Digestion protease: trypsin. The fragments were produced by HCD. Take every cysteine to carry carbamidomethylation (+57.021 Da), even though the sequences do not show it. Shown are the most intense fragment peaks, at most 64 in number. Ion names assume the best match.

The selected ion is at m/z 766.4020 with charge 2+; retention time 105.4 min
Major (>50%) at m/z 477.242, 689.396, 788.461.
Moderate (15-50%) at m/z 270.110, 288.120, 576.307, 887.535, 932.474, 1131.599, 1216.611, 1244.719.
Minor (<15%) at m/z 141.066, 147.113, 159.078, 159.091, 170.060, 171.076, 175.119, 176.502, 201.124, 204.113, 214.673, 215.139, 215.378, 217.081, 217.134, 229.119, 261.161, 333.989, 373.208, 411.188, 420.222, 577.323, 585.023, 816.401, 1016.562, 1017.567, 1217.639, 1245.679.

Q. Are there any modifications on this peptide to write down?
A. Nope.

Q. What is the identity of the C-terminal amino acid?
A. Arginine, symbol R.

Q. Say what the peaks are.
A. 175.12 is y1 +R, 420.22 is y4 +GST, 477.24 is y5 +G, 576.31 is y6 +V, 689.40 is y7 +L, 788.46 is y8 +V, 887.54 is y9 +V, 1016.56 is y10 +E, 1131.60 is y11 +D, 159.08 is b2 +AS, 288.12 is b3 +E, 141.07 is b2-H2O, 270.11 is b3-H2O, 201.12 is internal ID-CO, 217.08 is internal SE, 229.12 is internal ID, 1017.57 is y10 13C

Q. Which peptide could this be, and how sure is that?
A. ASEIDEVVLVGGSTR (99%)

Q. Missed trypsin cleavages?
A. There are none.

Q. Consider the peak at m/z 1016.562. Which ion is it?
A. m/z 1016.562 is labelled y10, which refers to the last 10 residues (EVVLVGGSTR), charge 1+.

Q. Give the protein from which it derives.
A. Chaperone protein DnaK (dnaK, Q6MNF8, Bdellovibrio bacteriovorus), residues 323 to 337.

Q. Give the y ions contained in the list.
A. y1, y4, y5, y6, y7, y8, y9, y10 and y11.